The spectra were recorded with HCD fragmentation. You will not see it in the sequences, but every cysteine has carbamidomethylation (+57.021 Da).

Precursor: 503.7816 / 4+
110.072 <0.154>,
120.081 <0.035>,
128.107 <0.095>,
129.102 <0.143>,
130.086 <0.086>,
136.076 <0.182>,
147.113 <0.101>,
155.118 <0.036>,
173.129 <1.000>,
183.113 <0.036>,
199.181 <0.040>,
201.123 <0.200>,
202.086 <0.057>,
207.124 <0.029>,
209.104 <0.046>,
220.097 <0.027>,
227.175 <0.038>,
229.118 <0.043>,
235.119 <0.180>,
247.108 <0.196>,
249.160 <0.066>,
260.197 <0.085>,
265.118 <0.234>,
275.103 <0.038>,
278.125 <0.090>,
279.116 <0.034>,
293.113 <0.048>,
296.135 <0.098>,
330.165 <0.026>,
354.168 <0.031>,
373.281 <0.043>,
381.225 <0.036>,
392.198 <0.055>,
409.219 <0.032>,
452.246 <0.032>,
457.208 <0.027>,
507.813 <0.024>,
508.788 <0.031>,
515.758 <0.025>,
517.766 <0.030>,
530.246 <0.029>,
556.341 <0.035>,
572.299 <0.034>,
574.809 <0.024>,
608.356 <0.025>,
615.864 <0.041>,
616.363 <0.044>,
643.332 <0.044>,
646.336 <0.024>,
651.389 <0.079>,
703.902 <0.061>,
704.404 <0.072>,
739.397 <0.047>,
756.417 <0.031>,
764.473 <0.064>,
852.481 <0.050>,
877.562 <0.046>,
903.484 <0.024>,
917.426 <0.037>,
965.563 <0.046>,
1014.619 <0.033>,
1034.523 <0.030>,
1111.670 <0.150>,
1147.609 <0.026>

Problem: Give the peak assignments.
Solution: 147.113 -> y1; 260.197 -> y2; 373.281 -> y3; 651.389 -> y5; 764.473 -> y6; 877.562 -> y7; 1014.619 -> y8; 507.813 -> y8(2+); 1111.670 -> y9; 556.341 -> y9(2+); 703.902 -> y12(2+); 201.123 -> b2; 330.165 -> b3; 129.102 -> y1-18; 130.086 -> y1-17; 183.113 -> b2-18; 173.129 -> a2; 199.181 -> int IL-28; 207.124 -> int HP-28; 209.104 -> int AH; 227.175 -> int IL; 229.118 -> int VE; 235.119 -> int HP; 265.118 -> int EY-28; 275.103 -> int EY-18; 278.125 -> int SAH-18; 279.116 -> int FM; 293.113 -> int EY; 296.135 -> int SAH; 392.198 -> int LFM; 409.219 -> int ISAH; 608.356 -> int PHILF; 739.397 -> int PHILFM; 110.072 -> imm H; 120.081 -> imm F; 136.076 -> imm Y; 704.404 -> y12(2+) isotope

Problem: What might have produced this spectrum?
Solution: TVEYISAHPHILFMLLK
Match confidence: 99%

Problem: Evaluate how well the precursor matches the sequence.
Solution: The calculated m/z equals 503.7814; accordingly, the error equals +0.4 ppm.

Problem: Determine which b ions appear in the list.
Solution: b2 and b3.

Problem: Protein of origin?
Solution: Calcium-binding protein 39-like (CAB39L, Q9H9S4), residues 115 to 131.

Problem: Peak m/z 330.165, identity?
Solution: The peak at m/z 330.165 comes from b3, that is, the first 3 residues (TVE), charge 1+.